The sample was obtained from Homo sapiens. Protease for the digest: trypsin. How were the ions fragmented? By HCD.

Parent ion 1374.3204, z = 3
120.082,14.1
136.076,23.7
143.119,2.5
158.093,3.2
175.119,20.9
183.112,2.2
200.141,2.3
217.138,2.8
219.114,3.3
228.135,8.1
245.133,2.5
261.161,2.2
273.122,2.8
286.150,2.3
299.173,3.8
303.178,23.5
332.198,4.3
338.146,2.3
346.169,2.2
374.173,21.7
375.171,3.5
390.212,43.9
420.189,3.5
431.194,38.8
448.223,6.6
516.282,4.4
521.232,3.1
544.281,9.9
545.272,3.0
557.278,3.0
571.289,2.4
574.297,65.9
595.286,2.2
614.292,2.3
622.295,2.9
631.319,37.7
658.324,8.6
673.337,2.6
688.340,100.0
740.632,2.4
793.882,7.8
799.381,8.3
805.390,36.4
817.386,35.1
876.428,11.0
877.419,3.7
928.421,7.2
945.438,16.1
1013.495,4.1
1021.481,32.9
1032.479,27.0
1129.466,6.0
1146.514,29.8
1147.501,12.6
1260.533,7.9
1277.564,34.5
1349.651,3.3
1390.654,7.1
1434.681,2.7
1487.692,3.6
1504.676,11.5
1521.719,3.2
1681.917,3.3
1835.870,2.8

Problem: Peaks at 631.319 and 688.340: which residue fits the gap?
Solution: The gap comes to 57.021. The residue that fits is glycine (G), residue mass 57.021.

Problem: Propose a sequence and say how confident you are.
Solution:
1. [Gln->pyro-Glu]-QVYGLNFASKEEATTFSNAMLFALNIMNSQEGGPSSQR 99%

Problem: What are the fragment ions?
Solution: 120.082 imm(F), 136.076 imm(Y), 158.093 y1-NH3, 175.119 y1, 183.112 a2, 200.141 LN-CO internal, 217.138 ML-CO internal, 219.114 FA internal, 228.135 LN internal, 245.133 ML internal, 261.161 LF internal, 273.122 SNA internal, 286.150 y2-NH3, 299.173 ALN internal, 303.178 y2, 332.198 LFA internal, 374.173 b3, 390.212 y3, 420.189 NFAS internal, 431.194 b4, 448.223 YGLN internal, 516.282 a5, 544.281 b5, 557.278 y5-NH3, 574.297 y5, 614.292 y6-NH3, 631.319 y6, 658.324 b6, 688.340 y7, 799.381 y8-H2O, 805.390 b7, 817.386 y8, 876.428 b8, 928.421 y9-NH3, 945.438 y9, 1021.481 b19^2, 1032.479 y10, 1146.514 y11, 1260.533 y12-NH3, 1277.564 y12, 1349.651 b12, 1390.654 y13, 1504.676 y14, 1521.719 b14, 1835.870 y17

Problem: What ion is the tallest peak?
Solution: The ion y7 accounts for m/z 688.340: the last 7 residues (GGPSSQR), charge 1+.